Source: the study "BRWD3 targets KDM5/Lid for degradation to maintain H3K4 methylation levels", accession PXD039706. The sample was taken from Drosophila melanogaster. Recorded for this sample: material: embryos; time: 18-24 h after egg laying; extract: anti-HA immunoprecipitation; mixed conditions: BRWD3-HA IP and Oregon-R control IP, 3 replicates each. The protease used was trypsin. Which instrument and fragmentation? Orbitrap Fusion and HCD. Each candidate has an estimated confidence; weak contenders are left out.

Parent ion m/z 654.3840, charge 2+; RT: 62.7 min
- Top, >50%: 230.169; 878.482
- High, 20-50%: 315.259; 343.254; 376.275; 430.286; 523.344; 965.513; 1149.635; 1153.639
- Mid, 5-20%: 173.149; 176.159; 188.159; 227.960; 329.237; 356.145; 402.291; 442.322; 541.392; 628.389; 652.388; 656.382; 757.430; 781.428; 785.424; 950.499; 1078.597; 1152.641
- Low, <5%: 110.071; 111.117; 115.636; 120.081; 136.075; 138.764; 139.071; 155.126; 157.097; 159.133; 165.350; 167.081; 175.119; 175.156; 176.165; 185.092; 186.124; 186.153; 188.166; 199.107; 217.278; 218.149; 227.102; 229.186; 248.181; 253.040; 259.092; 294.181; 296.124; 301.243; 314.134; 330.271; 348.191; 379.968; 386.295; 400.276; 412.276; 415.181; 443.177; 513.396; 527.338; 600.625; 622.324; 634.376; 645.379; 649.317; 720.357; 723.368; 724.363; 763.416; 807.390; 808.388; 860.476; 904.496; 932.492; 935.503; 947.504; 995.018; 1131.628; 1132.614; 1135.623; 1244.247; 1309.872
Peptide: (tmt)-LSPEEFK(tmt) (near certain)
Theoretical neutral mass: 1306.7538 Da
Share of listed intensity explained: 66%
Bonds covered: 6 of 6
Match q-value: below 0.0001
Order taken from the database: none
Assigned peaks:
- 120.081: imm(F)
- 157.097: internal SP-CO
- 167.081: internal SP-H2O
- 185.092: internal SP
- 199.107: internal PE-CO
- 227.102: internal PE
- 230.169: cleaved tag
- 259.092: internal EE
- 296.124: internal SPE-H2O
- 314.134: internal SPE
- 315.259: a1
- 343.254: b1
- 356.145: internal PEE
- 376.275: y1
- 402.291: a2
- 412.276: b2-H2O
- 430.286: b2
- 443.177: internal SPEE
- 523.344: y2
- 527.338: b3
- 628.389: a4
- 634.376: y3-H2O
- 645.379: precursor-H2O^2
- 652.388: y3
- 656.382: b4
- 757.430: a5
- 763.416: y4-H2O
- 781.428: y4
- 785.424: b5
- 860.476: y5-H2O
- 878.482: y5
- 904.496: a6
- 932.492: b6
- 947.504: y6-H2O
- 965.513: y6